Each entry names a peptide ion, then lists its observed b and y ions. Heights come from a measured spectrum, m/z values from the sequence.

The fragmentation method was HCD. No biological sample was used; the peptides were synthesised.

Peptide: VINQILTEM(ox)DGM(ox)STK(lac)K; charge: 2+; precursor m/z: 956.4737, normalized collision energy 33
147.113 12 y1
213.160 68 b2
327.203 51 b3
347.229 33 y2
448.277 19 y3
455.261 100 b4
535.309 29 y4
568.345 43 b5
681.429 8 b6
682.344 5 y5
739.365 43 y6
854.392 20 y7
1001.428 23 y8
1130.470 30 y9
1231.518 60 y10
1344.602 60 y11
1457.686 17 y12

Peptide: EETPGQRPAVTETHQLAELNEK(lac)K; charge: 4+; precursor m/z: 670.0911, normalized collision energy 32
147.113 15 y1
259.092 27 b2
347.229 22 y2
452.243 26 y7++
476.271 2 y3
590.314 9 y4
641.344 7 y10++
679.364 4 y17+++
691.867 15 y11++
703.398 5 y5
741.057 4 y19+++
773.408 100 y20+++
798.374 6 b7
806.912 1 y13++
807.091 31 y21+++
832.441 3 y6
856.447 2 y14++
903.478 22 y7
940.492 3 y16++
1016.562 12 y8
1144.621 7 y9

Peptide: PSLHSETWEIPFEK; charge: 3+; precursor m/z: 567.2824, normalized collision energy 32
147.113 14 y1
185.092 4 b2
218.121 8 b4++
260.642 12 y4++
261.637 3 b5++
276.155 15 y2
298.176 3 b3
326.158 12 b6++
376.682 8 b7++
423.224 9 y3
435.235 8 b4
469.722 4 b8++
474.745 3 y7++
520.277 100 y4
534.243 13 b9++
590.785 4 b10++
633.306 5 y10++
633.361 17 y5
651.310 8 b6
701.836 3 y11++
712.846 1 b12++
752.357 16 b7
758.378 1 y12++
762.403 17 y6
801.894 2 y13++
938.437 7 b8
948.483 8 y7
1067.479 12 b9
1178.573 1 y9
1180.563 4 b10
1265.605 1 y10
1402.664 1 y11

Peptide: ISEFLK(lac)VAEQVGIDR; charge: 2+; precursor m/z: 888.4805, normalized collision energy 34
175.119 63 y1
201.123 19 b2
290.146 11 y2
330.166 15 b3
403.230 4 y3
460.251 23 y4
477.234 19 b4
559.320 12 y5
590.318 6 b5
687.369 16 b12++
687.378 16 y6
816.421 20 y7
887.458 100 y8
986.527 93 y9
1186.643 66 y10
1217.641 5 b10
1299.727 31 y11
1446.795 9 y12

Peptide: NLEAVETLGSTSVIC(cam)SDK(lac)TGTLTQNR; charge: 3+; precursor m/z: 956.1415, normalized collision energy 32
175.119 50 y1
209.114 1 y3++
228.134 70 b2
289.162 28 y2
357.177 33 b3
417.220 31 y3
428.214 55 b4
518.268 60 y4
527.282 26 b5
631.352 38 y5
656.325 6 b6
726.841 4 y12++
732.400 20 y6
783.383 4 y13++
789.421 100 y7
890.469 59 y8
927.478 9 b9
1014.510 3 b10
1090.585 14 y9
1106.050 1 y20++
1205.612 19 y10
1289.631 3 b24++
1292.644 44 y11

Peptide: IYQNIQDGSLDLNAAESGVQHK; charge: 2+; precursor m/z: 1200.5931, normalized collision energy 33
147.113 15 y1
277.155 38 b2
284.172 38 y2
405.213 52 b3
412.230 24 y3
511.299 16 y4
519.256 100 b4
568.320 34 y5
632.340 53 b5
655.352 86 y6
784.395 38 y7
855.432 59 y8
875.426 12 b7
926.469 43 y9
1040.512 61 y10
1153.596 58 y11
1268.623 52 y12
1381.707 29 y13
1468.739 22 y14
1525.760 90 y15
1640.787 55 y16
1768.846 16 y17

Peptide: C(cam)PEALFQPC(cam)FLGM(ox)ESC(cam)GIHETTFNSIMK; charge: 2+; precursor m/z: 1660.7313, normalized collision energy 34
147.113 34 y1
278.153 59 y2
478.269 48 y4
739.381 43 y6
941.476 61 y8
1070.519 74 y9
1207.578 100 y10

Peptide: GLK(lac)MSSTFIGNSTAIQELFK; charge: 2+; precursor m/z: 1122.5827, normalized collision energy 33
147.113 37 y1
294.181 75 y2
371.229 89 b3
407.265 31 y3
536.308 32 y4
664.366 74 y5
777.451 49 y6
1207.632 100 y11
1320.716 35 y12
1467.784 40 y13
1568.832 37 y14

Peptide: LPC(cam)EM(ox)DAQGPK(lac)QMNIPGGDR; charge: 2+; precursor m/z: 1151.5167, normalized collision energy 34
175.119 27 y1
211.144 5 b2
404.189 9 y4
501.242 100 y5
614.326 11 y6
728.369 10 y7
859.409 6 y8
1284.636 12 y11
1341.658 24 y12

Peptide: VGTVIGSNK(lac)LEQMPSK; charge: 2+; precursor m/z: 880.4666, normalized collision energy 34
147.113 11 y1
157.097 11 b2
234.145 19 y2
258.145 62 b3
331.198 100 y3
357.213 25 b4
462.238 32 y4
470.297 3 b5
590.297 21 y5
719.339 28 y6
728.394 1 b8
832.423 25 y7
928.510 4 b9
1032.539 10 y8
1041.594 1 b10
1146.582 12 y9
1233.614 19 y10
1290.636 94 y11
1298.695 1 b12
1403.720 39 y12
1429.736 1 b13
1502.788 2 y13

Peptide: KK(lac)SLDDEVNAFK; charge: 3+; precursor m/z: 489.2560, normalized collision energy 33
147.113 60 y1
183.113 17 y3++
240.134 9 y4++
294.181 67 y2
329.218 36 b2
365.218 40 y3
416.250 37 b3
479.261 100 y4
529.334 42 b4
578.330 70 y5
644.361 41 b5
707.372 23 y6
759.388 57 b6
822.399 15 y7
888.431 43 b7
937.426 8 y8

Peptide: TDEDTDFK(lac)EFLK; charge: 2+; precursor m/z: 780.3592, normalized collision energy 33
147.113 81 y1
217.082 100 b2
260.197 24 y2
346.124 16 b3
407.265 30 y3
461.151 14 b4
536.308 38 y4
736.424 33 y5
883.492 32 y6
998.519 43 y7
1099.567 35 y8
1214.594 37 y9
1343.637 28 y10